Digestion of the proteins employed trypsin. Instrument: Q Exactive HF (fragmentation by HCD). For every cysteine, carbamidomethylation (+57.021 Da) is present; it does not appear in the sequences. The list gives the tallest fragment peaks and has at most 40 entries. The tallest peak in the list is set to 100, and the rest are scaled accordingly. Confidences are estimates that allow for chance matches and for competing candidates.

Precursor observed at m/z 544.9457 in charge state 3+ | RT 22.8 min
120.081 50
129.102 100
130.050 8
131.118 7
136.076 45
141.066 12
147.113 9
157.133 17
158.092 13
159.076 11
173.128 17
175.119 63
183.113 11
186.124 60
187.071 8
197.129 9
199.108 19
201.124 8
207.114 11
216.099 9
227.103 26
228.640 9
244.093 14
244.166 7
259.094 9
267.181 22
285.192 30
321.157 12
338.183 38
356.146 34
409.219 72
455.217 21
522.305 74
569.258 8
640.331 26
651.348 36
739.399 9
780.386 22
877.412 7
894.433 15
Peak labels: y1 (175.119) | y2 (338.183) | y3 (409.219) | y4 (522.305) | y5 (651.348) | y6 (780.386) | y7 (894.433) | b2 (186.124) | b3 (285.192) | b6 (640.331) | b7 (739.399) | y1-NH3 (158.092) | y2-NH3 (321.157) | y7-NH3 (877.412) | b3-H2O (267.181) | b4-NH3²⁺ (183.113) | int VP (197.129) | int PE-CO (199.108) | int NE-CO (216.099) | int PE (227.103) | int NE (244.093) | int EE (259.094) | int PEE (356.146) | int VPEE (455.217) | int PEEVN (569.258) | imm(Y) (136.076)
Likeliest peptide: GKVPEEVNEELAYR (99%)
PTMs: none; Error: -0.1 ppm; Intensity explained: 72%; Bonds covered: 10 of 13; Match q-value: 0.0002